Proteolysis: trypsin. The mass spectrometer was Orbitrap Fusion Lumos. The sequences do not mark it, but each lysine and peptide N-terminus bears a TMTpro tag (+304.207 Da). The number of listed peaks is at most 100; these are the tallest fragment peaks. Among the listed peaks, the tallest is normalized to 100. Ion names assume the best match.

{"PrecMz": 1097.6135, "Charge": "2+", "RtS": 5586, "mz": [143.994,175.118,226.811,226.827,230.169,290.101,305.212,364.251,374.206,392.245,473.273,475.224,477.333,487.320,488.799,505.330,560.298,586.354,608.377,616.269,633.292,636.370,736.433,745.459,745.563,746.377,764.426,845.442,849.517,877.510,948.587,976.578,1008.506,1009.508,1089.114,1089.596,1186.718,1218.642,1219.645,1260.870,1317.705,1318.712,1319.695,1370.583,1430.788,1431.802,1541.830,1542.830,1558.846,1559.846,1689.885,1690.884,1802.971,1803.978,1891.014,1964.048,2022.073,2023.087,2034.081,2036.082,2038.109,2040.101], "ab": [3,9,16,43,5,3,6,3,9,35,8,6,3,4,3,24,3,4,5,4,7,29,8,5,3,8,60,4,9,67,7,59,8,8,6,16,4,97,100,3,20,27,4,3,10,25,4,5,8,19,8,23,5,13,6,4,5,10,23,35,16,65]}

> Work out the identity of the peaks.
{"175.118": "y1 +R", "475.224": "y4 +NGE", "633.292": "y6 +SA", "746.377": "y7 +L", "845.442": "y8 +V", "1008.506": "y9 +Y", "1218.642": "y11 +PI", "1317.705": "y12 +V", "1430.788": "y13 +L", "1558.846": "y14 +Q", "1689.885": "y15 +M", "1802.971": "y16 +L", "392.245": "b1 +S", "505.330": "b2 +L", "636.370": "b3 +M", "764.426": "b4 +Q", "877.510": "b5 +L", "976.578": "b6 +V", "1186.718": "b8 +PI", "616.269": "y6-NH3", "1541.830": "y14-NH3", "487.320": "b2-H2O", "1431.802": "b10-NH3", "364.251": "a1", "477.333": "a2", "608.377": "a3", "736.433": "a4", "849.517": "a5", "948.587": "a6", "374.206": "int PIY", "473.273": "int VPIY", "586.354": "int PIYVL", "305.212": "whole tag", "1009.508": "y9 isotope", "1219.645": "y11 isotope", "1318.712": "y12 isotope", "1542.830": "y14-NH3 isotope"}

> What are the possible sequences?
{"SLMQLVPIYVLSANGER": "99%"}

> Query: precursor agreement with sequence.
Calculated m/z 1097.6149 implies an error of -1.3 ppm.